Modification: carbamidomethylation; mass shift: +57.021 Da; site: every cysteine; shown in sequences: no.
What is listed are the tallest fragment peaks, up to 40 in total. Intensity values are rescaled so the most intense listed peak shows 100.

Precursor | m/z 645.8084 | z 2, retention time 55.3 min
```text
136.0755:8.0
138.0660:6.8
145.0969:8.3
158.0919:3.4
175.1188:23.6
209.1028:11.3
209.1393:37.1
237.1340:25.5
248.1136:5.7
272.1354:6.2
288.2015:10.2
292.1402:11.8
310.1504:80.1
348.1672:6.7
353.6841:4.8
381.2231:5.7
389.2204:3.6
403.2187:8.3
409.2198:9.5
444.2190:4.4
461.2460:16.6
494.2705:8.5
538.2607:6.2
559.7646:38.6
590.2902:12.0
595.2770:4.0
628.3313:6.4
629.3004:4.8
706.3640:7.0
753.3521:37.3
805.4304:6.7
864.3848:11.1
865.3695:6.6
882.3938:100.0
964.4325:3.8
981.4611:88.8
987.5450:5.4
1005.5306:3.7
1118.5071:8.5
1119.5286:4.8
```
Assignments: Y immonium at 136.0755, a2 at 145.0969, y1-NH3 at 158.0919, y1 at 175.1188, internal AH at 209.1028, internal HV-CO at 209.1393, internal HV at 237.1340, y2-NH3 at 272.1354, b3-H2O at 292.1402, b3 at 310.1504, a4 at 381.2231, b4 at 409.2198, y4-NH3 at 444.2190, y4 at 461.2460, b5 at 538.2607, y9²⁺ at 559.7646, y5 at 590.2902, y10²⁺ at 595.2770, y6 at 753.3521, y7-H2O at 864.3848, y7-NH3 at 865.3695, y7 at 882.3938, y8-NH3 at 964.4325, y8 at 981.4611
Peptide candidates:
1. TAHVEYETANR: confident
Theoretical neutral mass: 1289.6000 Da
Explained intensity: 85%
Bond coverage: 8 of 10
Stretches of unproven order: T8-N10

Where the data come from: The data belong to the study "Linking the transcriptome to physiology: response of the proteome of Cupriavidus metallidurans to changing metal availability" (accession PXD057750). Source species: Cupriavidus metallidurans CH34. Sample details: medium: Tris-buffered mineral salt medium with sodium gluconate. enzyme=trypsin. Instrument: Orbitrap Exploris 480, HCD.